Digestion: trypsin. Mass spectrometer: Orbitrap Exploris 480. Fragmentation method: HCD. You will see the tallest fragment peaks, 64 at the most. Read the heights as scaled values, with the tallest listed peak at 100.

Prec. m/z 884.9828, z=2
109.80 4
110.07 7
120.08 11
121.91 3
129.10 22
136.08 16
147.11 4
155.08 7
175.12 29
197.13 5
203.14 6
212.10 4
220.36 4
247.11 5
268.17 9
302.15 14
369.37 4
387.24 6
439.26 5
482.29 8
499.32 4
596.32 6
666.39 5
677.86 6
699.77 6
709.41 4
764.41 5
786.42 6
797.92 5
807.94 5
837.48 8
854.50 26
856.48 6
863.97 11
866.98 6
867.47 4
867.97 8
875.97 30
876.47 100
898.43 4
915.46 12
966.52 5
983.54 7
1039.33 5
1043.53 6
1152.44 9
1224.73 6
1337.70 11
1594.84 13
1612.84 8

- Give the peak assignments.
  y1 175.12, y4 499.32, y8 854.50, y9 983.54, y13^2+ 677.86, y15^2+ 807.94, b2 155.08, b3 302.15, b8 786.42, b9 915.46, b11 1043.53, b16 1594.84, b16^2+ 797.92, y4-17 482.29, y5-17 596.32, y6-17 709.41, y8-17 837.48, y9-17 966.52, y13-17 1337.70, b9-17 898.43, p-18^2+ 875.97, p-17^2+ 876.47, int(NP) 212.10, imm(F) 120.08

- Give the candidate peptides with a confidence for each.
  PGFLGSNIEGALNPARR (confidence 99%)